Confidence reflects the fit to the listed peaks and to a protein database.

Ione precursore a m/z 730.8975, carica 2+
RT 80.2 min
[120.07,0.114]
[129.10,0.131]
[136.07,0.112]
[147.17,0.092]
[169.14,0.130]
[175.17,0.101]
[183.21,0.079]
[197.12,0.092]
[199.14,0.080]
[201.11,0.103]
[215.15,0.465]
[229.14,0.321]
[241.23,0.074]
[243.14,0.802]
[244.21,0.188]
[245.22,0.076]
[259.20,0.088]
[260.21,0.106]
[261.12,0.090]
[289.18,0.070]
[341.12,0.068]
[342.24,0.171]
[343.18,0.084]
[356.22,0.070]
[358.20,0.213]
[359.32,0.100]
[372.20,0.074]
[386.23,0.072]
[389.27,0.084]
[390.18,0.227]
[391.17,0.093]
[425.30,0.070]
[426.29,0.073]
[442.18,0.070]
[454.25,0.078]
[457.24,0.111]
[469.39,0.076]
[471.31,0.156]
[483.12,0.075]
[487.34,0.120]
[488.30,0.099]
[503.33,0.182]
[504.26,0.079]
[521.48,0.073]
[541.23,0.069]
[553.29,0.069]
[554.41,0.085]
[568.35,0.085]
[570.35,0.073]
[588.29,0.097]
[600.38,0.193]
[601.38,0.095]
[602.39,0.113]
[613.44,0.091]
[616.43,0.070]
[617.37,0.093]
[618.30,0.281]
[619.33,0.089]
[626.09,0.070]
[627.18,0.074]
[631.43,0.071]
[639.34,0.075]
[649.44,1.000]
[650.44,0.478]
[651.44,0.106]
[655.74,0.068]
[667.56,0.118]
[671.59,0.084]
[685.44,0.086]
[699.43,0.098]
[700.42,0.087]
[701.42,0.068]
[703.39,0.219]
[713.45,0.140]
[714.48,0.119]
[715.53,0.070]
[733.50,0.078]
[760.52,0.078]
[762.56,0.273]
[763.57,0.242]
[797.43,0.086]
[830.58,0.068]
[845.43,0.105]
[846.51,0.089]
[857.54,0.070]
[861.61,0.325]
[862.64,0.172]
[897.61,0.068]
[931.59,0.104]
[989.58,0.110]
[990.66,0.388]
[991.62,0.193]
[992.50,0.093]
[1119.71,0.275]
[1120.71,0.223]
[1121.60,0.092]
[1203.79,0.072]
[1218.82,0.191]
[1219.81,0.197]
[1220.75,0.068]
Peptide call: LEVEEVIPYELK (firm)
Modified residues: none | Formula: C68H109N13O22 | Calculated monoisotopic mass: 1459.7810 Da | Error: -0.4 ppm | Source protein: Ribosome-binding factor A (TGME49_298040, S8F8G9) | Protein's organism: Toxoplasma gondii | Precursor neutral mass: 1459.780 Da | Order taken from the database: L1-E2, P8-Y9
Fragment annotation: 147.17: y1; 260.21: y2; 389.27: y3; 649.44: y5; 762.56: y6; 861.61: y7; 990.66: y8; 1119.71: y9; 1218.82: y10; 243.14: b2; 342.24: b3; 471.31: b4; 600.38: b5; 699.43: b6; 129.10: y1-H2O; 631.43: y5-H2O; 215.15: a2; 136.07: immonium Y; 601.38: b5+i; 650.44: y5+i; 862.64: y7+i; 991.62: y8+i; 1120.71: y9+i

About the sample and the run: Sample from Toxoplasma gondii. Proteins were digested with trypsin. The mass spectrometer was Orbitrap Eclipse. Fragment masses are of low resolution, good to about 0.5 m/z.